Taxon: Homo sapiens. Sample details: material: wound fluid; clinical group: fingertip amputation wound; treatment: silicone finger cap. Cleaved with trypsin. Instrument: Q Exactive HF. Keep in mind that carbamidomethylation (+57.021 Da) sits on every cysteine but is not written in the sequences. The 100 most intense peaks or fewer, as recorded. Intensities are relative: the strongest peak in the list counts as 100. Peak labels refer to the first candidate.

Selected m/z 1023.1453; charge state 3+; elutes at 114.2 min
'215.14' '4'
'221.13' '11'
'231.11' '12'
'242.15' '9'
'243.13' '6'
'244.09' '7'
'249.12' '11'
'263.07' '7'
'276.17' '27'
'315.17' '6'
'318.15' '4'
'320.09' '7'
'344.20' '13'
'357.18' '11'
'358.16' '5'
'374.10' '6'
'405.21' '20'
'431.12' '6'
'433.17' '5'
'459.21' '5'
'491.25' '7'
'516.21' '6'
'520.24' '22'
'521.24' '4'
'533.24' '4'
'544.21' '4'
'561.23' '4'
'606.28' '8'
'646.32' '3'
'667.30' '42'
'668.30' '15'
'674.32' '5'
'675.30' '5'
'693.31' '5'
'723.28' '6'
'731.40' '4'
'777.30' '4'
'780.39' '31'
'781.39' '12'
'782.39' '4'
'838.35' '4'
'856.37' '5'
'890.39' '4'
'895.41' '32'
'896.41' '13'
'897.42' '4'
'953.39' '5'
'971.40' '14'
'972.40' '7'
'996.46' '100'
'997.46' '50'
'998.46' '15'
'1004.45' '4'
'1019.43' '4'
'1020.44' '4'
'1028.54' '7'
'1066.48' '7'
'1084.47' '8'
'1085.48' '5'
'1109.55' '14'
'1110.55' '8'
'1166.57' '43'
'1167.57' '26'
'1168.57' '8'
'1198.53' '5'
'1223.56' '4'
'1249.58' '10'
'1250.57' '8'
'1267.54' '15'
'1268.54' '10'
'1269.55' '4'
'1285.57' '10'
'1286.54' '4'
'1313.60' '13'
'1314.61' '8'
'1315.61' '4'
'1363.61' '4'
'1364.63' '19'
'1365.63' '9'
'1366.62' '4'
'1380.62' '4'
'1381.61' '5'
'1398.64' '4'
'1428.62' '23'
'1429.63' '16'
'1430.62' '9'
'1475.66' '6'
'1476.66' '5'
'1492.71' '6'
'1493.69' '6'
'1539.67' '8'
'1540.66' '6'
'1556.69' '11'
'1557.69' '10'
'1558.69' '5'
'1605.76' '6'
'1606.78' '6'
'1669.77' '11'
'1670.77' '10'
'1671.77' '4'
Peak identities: 276.17: y2; 405.21: y3; 520.24: y4; 667.30: y5; 780.39: y6; 895.41: y7; 996.46: y8; 1109.55: y9; 1166.57: y10; 1313.60: y11; 1428.62: y12; 1556.69: y13; 1669.77: y14; 249.12: b2; 491.25: b4; 606.28: b5; 693.31: b6; 856.37: b7; 971.40: b8; 1084.47: b9; 1198.53: b10; 1285.57: b11; 1398.64: b12; 1364.63: y12-64; 1539.67: y13-17; 231.11: b2-18; 344.20: b3-18; 675.30: b6-18; 953.39: b8-18; 1066.48: b9-18; 1267.54: b11-18; 1380.62: b12-18; 1381.61: b12-17; 221.13: a2; 215.14: int TL; 242.15: int LQ; 243.13: int LE; 244.09: int QD; 263.07: int DM[Oxidation]; 315.17: int LNS; 318.15: int M[Oxidation]GI; 320.09: int DM[Oxidation]G; 357.18: int LQD; 358.16: int LED; 433.17: int DM[Oxidation]GI; 459.21: int TLED; 521.24: y4 isotope; 668.30: y5 isotope; 781.39: y6 isotope; 782.39: y6 2nd isotope; 896.41: y7 isotope; 897.42: y7 2nd isotope; 972.40: b8 isotope; 997.46: y8 isotope; 998.46: y8 2nd isotope; 1085.48: b9 isotope; 1110.55: y9 isotope; 1167.57: y10 isotope; 1168.57: y10 2nd isotope; 1268.54: b11-18 isotope; 1269.55: b11-18 2nd isotope; 1314.61: y11 isotope; 1315.61: y11 2nd isotope; 1365.63: y12-64 isotope; 1366.62: y12-64 2nd isotope; 1429.63: y12 isotope; 1430.62: y12 2nd isotope; 1540.66: y13-17 isotope; 1557.69: y13 isotope; 1558.69: y13 2nd isotope; 1670.77: y14 isotope; 1671.77: y14 2nd isotope
Proposed peptide: FTLEDSYDLNSILQDM[Oxidation]GITDIFDETR (prob. 99%)
Mods: oxidation on M16; Formula: C133H203N31O50S; Monoisotopic mass: 3066.4016 Da; Intensity explained: 87%; Protein match: Serpin B12 (SERPINB12, Q96P63); Protein positions: 302-327; Taxon: Homo sapiens; Measured neutral mass: 3066.414 Da; Residues the ladder does not order: F1-T2, L3-E4, T25-R26